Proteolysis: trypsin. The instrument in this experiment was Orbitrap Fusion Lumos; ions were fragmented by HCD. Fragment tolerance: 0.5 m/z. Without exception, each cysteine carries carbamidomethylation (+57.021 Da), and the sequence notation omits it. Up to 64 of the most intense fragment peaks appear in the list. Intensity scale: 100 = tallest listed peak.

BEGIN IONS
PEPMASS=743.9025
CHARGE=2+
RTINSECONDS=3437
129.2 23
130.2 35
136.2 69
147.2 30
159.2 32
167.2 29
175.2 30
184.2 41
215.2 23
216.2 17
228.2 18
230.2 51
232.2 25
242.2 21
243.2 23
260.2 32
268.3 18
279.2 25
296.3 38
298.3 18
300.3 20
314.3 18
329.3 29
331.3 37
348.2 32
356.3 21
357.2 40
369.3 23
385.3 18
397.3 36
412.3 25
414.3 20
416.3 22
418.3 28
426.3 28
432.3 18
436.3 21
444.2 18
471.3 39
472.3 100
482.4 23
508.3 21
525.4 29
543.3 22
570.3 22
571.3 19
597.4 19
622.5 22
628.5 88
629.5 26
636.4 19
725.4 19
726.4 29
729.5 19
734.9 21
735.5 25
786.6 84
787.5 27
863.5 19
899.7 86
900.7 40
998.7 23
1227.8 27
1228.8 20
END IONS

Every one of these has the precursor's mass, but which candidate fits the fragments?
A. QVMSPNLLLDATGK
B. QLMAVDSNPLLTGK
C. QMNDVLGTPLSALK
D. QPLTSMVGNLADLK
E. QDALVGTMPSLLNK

QMNDVLGTPLSALK, choice C. A count of matched b and y ions gives 3 for A, 6 for B, 10 for C, 3 for D and 2 for E.

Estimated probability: 0.99
Labelled peaks: y1-H2O (129.2), y1-NH3 (130.2), y1 (147.2), a2 (232.2), y2-H2O or b2-H2O (242.2), b2-NH3 or y2-NH3 (243.2), b2 or y2 (260.2), y3-NH3 (314.3), y3 (331.3), b3-H2O (356.3), b3-NH3 (357.2), y4 (418.3), b4-H2O (471.3), b4-NH3 (472.3), b5-H2O (570.3), y6 (628.5), y6 iso1 (629.5), y7 (729.5), prec-H2O 2+ (734.9), y8 (786.6), y8 iso1 (787.5), y9 (899.7), y9 iso1 (900.7), y10 (998.7), y12 (1227.8), y12 iso1 (1228.8)